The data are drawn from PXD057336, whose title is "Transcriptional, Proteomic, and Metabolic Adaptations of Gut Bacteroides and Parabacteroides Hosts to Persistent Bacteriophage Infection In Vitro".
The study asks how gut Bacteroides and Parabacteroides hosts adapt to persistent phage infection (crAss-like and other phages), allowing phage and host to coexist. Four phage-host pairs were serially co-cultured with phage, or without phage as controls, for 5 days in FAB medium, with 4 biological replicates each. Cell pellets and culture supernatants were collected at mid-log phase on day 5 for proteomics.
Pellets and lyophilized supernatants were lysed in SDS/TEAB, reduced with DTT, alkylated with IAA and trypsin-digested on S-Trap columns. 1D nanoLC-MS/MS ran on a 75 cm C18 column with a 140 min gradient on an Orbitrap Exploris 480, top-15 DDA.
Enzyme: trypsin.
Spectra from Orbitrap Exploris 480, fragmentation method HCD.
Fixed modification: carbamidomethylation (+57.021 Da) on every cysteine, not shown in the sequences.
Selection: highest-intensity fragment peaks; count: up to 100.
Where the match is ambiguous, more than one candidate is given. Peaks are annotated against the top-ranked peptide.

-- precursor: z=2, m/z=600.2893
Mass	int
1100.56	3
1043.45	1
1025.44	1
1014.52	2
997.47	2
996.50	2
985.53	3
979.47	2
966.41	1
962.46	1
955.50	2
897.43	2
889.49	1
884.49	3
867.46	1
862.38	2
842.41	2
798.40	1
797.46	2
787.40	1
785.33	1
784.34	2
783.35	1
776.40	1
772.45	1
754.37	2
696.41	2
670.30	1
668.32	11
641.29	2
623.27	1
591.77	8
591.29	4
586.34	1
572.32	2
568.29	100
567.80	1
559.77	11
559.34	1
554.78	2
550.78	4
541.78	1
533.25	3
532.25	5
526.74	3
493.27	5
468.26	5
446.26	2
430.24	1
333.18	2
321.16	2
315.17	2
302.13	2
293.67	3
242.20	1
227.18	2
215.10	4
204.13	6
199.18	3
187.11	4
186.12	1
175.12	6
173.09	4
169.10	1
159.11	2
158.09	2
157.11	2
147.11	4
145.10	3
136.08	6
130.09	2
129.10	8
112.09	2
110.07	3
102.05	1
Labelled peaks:
  175.12 y1
  668.32 y5
  783.35 y6
  1043.45 y8
  532.25 b4
  862.38 b7
  1025.44 b8
  157.11 y1-H2O
  158.09 y1-NH3
  321.16 y2-NH3
  979.47 y8-CH4SO
  468.26 b4-CH4SO
  242.20 a2
  568.29 precursor-CH4SO++
  591.29 precursor-H2O++
  591.77 precursor-NH3++
  112.09 immonium R-NH3
  136.08 immonium Y
Top candidate: RLM(ox)DIGCYR (0.99)
Modified residues: oxidation on M3
Chemical formula: C49H82N16O15S2
Error: +4.5 ppm
Matched intensity: 54%
Bond coverage: 5 of 8
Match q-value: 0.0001
Observed mass: 1198.564 Da